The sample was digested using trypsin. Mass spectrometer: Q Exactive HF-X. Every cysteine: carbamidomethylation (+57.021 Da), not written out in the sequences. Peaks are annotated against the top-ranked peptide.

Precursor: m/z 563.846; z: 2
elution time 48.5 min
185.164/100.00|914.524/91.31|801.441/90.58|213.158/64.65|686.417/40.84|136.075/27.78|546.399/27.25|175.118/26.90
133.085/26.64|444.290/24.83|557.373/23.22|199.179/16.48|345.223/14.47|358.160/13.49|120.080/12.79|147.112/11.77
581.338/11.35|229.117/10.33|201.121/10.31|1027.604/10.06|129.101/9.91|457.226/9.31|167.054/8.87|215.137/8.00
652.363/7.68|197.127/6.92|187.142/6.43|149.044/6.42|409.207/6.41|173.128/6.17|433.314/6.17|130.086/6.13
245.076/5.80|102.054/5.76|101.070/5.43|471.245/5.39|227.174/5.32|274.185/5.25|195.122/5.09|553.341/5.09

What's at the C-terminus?
Residue: arginine (R).

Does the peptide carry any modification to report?
None.

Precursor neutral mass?
By the relation M = (m/z − 1.00728) × 2, M is 1125.677 Da.

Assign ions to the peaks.
  102.054 immonium E
  175.118 y1
  185.164 a2
  199.179 LI-CO internal
  201.121 ID-CO internal
  213.158 b2
  227.174 LI internal
  229.117 ID internal
  245.076 DE internal
  274.185 y2
  345.223 y3
  358.160 IDE internal
  444.290 y4
  457.226 DELV internal
  471.245 LIDE internal
  557.373 y5
  686.417 y6
  801.441 y7
  914.524 y8
  1027.604 y9

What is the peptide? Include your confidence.
#1 VLIDELVAVR [near certain]

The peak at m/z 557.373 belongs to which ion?
m/z 557.373 is assigned as y5, that is, the last 5 residues (LVAVR), charge 1+.